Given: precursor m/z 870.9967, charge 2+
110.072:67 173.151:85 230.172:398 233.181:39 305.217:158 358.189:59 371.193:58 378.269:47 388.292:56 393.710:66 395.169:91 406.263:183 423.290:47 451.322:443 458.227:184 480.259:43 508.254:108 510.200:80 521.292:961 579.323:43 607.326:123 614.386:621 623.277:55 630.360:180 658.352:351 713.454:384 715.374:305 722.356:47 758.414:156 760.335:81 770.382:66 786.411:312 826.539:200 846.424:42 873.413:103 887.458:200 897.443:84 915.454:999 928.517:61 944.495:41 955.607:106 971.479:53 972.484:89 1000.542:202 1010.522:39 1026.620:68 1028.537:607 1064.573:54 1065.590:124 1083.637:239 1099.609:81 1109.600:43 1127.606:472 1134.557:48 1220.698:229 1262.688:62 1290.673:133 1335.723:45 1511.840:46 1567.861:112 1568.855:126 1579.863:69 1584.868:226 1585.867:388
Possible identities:
1. [+304.2071]-TDHGAEIVYK[+304.2071], 99%
Modifications: a TMTpro tag on the N-terminus and a TMTpro tag on K10; Precursor mass error: +4.9 ppm; Bond coverage: 9 of 9; Protein match: Microtubule-associated protein tau (Mapt, P10637); Organism: Mus musculus; Neutral mass: 1739.979 Da
Ions assigned:
110.072 67 imm(H)
173.151 85 none
230.172 398 none
233.181 39 none
305.217 158 tag ion
358.189 59 none
371.193 58 internal-GAEI
378.269 47 a1
388.292 56 none
393.710 66 b5(2+)
395.169 91 internal-HGAE
406.263 183 b1
423.290 47 none
451.322 443 y1
458.227 184 b6(2+)
480.259 43 none
508.254 108 none
510.200 80 none
521.292 961 b2
579.323 43 none
607.326 123 none
614.386 621 y2
623.277 55 none
630.360 180 a3
658.352 351 b3
713.454 384 y3
715.374 305 b4
722.356 47 none
758.414 156 a5
760.335 81 none
770.382 66 none
786.411 312 b5
826.539 200 y4
846.424 42 none
873.413 103 none
887.458 200 a6
897.443 84 b6-H2O
915.454 999 b6
928.517 61 none
944.495 41 none
955.607 106 none
971.479 53 none
972.484 89 none
1000.542 202 a7
1010.522 39 b7-H2O
1026.620 68 y6
1028.537 607 b7
1064.573 54 none
1065.590 124 none
1083.637 239 y7
1099.609 81 a8
1109.600 43 b8-H2O
1127.606 472 b8
1134.557 48 none
1220.698 229 y8
1262.688 62 none
1290.673 133 b9
1335.723 45 y9
1511.840 46 none
1567.861 112 none
1568.855 126 none
1579.863 69 none
1584.868 226 none
1585.867 388 none

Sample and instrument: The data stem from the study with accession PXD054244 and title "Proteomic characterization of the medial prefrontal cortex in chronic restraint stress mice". Organism of origin: Mus musculus. Protein digestion was performed with trypsin. Analysis was carried out on Orbitrap Fusion Lumos.